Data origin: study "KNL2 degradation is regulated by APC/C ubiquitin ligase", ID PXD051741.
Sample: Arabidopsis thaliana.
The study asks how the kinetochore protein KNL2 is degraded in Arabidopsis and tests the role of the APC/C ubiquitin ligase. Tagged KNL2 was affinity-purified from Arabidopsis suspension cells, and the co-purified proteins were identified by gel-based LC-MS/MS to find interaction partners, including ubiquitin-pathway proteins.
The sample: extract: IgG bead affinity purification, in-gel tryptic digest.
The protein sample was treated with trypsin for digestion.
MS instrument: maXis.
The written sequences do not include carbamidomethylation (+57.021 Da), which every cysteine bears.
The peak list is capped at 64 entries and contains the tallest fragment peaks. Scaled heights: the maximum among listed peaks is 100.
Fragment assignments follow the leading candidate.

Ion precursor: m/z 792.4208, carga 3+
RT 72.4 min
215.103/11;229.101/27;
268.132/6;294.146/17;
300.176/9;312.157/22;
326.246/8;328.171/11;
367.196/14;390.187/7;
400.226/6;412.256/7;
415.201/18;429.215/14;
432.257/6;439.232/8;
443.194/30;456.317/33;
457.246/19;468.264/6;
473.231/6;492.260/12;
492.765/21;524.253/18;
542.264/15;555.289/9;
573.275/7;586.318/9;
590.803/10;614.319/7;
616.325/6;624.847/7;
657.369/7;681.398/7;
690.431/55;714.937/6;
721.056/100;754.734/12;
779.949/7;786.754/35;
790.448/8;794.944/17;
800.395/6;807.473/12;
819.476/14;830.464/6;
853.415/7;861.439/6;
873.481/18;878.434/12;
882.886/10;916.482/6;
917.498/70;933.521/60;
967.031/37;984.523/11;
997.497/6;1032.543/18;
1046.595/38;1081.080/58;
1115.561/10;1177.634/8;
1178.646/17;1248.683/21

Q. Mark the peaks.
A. 456.317 (y4+); 690.431 (y6+); 819.476 (y7+); 933.521 (y8+); 1046.595 (y9+); 1177.634 (y10+); 1248.683 (y11+); 624.847 (y11++); 794.944 (y15++); 830.464 (y16++); 917.498 (y18++); 967.031 (y19++); 1032.543 (y20++); 1081.080 (y21++); 721.056 (y21+++); 754.734 (y22+++); 215.103 (b2+); 312.157 (b3+); 443.194 (b4+); 542.264 (b5+); 916.482 (y8-NH3+); 616.325 (y11-NH3++); 294.146 (b3-H2O+); 524.253 (b5-H2O+); 415.201 (a4+); 786.754 (parent-NH3+++); 229.101 (internal PM); 328.171 (internal PMV); 429.215 (internal TPMV)

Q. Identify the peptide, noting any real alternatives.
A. [Acetyl]-ATPMVSSAGGLLAMLNEPHPVLK, probability 99%